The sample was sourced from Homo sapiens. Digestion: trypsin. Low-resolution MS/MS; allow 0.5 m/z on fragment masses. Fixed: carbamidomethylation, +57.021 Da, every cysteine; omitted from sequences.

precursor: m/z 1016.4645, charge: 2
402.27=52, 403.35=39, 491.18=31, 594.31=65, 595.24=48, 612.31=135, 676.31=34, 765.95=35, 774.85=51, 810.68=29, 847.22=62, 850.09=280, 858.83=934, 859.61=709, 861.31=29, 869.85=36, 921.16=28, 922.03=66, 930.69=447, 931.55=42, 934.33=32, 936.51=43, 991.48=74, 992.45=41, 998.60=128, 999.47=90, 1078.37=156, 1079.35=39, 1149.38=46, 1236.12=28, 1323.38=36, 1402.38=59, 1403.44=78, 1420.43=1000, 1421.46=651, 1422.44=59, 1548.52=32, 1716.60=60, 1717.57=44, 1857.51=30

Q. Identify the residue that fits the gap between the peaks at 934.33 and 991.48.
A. The observed gap, 57.15, agrees with the residue mass of glycine (G), 57.02.

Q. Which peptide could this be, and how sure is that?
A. TAE[+14.0157]PAQPSSASGSGNSDDAIR, 0.90

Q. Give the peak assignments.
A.
594.31  b6-18
612.31  b6
676.31  y6
765.95  y16-18(2+)
774.85  y16(2+)
847.22  y8
850.09  y18-18(2+)
858.83  y18(2+)
930.69  y19(2+)
934.33  y9
936.51  b10-18
991.48  y10
992.45  y10 iso1
1078.37  y11
1079.35  y11 iso1
1149.38  y12
1323.38  y14
1402.38  y15-18
1403.44  y15-17
1420.43  y15
1421.46  y15 iso1
1548.52  y16
1857.51  b20

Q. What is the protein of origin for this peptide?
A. Homeobox protein cut-like 1 (CUX1, P39880), residues 687 to 707.

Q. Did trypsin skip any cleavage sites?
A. No missed sites.

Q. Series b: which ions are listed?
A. b6 and b20.

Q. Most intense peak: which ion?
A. m/z 1420.43, ion y15, the last 15 residues (PSSASGSGNSDDAIR), charge 1+.